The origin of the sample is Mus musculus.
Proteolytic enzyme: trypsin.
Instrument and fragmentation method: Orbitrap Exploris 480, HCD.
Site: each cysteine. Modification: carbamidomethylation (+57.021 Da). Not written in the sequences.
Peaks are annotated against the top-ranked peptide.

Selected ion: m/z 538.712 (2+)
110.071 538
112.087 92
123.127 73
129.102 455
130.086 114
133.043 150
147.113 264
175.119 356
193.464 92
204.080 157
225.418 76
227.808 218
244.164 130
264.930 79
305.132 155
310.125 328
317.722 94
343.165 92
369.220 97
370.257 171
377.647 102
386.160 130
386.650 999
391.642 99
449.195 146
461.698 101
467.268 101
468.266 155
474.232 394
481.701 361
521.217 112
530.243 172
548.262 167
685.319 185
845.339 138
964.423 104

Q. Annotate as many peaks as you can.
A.
175.119	y1
449.195	y4
548.262	y5
685.319	y6
343.165	y6^2+
845.339	y7
133.043	a1
204.080	a2
110.071	H immonium
112.087	R-NH3 immonium

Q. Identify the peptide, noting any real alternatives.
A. CACHVCGGR (prob. 0.99)

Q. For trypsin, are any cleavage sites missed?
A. Missed cleavages: none.